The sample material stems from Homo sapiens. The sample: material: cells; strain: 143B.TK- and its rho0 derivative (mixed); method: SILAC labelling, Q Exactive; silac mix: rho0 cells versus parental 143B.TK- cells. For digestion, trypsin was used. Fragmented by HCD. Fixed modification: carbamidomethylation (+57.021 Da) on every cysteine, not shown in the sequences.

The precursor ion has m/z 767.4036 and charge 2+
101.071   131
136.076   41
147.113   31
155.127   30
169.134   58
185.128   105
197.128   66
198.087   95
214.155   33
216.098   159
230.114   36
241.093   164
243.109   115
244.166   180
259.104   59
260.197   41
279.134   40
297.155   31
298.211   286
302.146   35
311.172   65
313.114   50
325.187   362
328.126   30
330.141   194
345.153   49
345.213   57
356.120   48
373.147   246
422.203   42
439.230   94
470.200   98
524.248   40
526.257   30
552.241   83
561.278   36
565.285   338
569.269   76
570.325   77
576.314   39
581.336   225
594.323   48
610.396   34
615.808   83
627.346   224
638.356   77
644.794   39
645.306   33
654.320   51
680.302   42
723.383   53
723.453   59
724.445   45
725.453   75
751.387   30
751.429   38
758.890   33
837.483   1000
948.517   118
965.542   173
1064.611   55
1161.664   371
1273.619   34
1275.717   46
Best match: (+43.01)-SQNPVQPIGPQTPK [99%]
Molecular formula: C66H108N20O22
Mass error: -1.3 ppm
Matched intensity: 67%
Backbone bonds with an ion: 10 of 13
Protein's organism: Homo sapiens
Observed mass: 1532.793 Da
What each peak is:
m/z 101.071: imm. Q
m/z 147.113: y1
m/z 169.134: PV-CO internal
m/z 197.128: PV internal
m/z 230.114: QT internal
m/z 241.093: b2-H2O
m/z 243.109: QN internal
m/z 244.166: y2
m/z 259.104: b2
m/z 311.172: NPV internal
m/z 325.187: PVQ internal
m/z 345.153: a3
m/z 345.213: y3
m/z 356.120: b3-NH3
m/z 373.147: b3
m/z 439.230: QNPV internal
m/z 470.200: b4
m/z 552.241: b5-NH3
m/z 569.269: b5
m/z 570.325: y5
m/z 581.336: y11²⁺
m/z 594.323: PIGPQT internal
m/z 627.346: y6
m/z 638.356: y12²⁺
m/z 680.302: b6-NH3
m/z 758.890: p-NH3²⁺
m/z 837.483: y8
m/z 948.517: y9-NH3
m/z 965.542: y9
m/z 1064.611: y10
m/z 1161.664: y11
m/z 1273.619: b12-NH3
m/z 1275.717: y12